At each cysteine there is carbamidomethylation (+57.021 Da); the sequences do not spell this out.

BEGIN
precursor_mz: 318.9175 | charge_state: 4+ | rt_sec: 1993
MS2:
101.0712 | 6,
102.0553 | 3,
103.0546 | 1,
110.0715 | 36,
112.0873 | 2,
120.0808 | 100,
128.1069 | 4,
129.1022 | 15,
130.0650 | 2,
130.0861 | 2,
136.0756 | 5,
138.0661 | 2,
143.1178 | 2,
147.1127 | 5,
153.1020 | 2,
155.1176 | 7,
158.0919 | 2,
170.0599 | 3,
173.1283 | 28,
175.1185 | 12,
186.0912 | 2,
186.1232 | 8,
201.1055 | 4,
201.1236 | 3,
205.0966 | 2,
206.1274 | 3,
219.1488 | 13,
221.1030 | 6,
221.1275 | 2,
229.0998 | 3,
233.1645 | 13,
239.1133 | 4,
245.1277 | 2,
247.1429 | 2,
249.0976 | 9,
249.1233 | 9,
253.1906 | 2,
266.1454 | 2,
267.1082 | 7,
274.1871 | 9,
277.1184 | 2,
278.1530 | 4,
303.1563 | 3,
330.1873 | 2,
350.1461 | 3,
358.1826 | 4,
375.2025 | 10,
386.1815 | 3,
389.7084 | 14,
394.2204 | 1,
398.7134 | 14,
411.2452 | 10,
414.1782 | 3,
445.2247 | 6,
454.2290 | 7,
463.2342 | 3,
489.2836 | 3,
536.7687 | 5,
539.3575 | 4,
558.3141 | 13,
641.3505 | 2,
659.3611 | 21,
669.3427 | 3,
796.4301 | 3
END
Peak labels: 102.0553 is E immonium | 110.0715 is H immonium | 112.0873 is R-NH3 immonium | 120.0808 is F immonium | 158.0919 is y1-NH3 | 173.1283 is a2 | 175.1185 is y1 | 201.1236 is b2 | 206.1274 is y3++ | 219.1488 is int. VF-CO | 221.1030 is int. HT-H2O | 221.1275 is int. TF-CO | 239.1133 is int. HT | 247.1429 is int. VF | 249.0976 is int. EH-H2O | 249.1233 is int. TF | 266.1454 is y6+++ | 267.1082 is int. EH | 274.1871 is y2 | 277.1184 is int. FE | 330.1873 is y5++ | 358.1826 is y8+++ | 386.1815 is int. HTF | 389.7084 is y6-H2O++ | 394.2204 is y3-NH3 | 398.7134 is y6++ | 411.2452 is y3 | 414.1782 is int. FEH | 454.2290 is y7-H2O++ | 463.2342 is y7++ | 536.7687 is y8++ | 558.3141 is y4 | 641.3505 is y5-H2O | 659.3611 is y5
Likeliest peptide: TVFEHTFHVR 0.99
Mods: none
Calculated monoisotopic mass: 1271.6411 Da
Mass error: -0.2 ppm
Matched intensity: 73%
Backbone bonds with an ion: 8 of 9
Protein match: Glycine--tRNA ligase (GARS1, P41250)
Precursor neutral mass: 1271.641 Da
Stretches of unproven order: T1-V2

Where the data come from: This sample is of Homo sapiens origin. Sample conditions: material: ejaculated spermatozoa. Frag. method: HCD.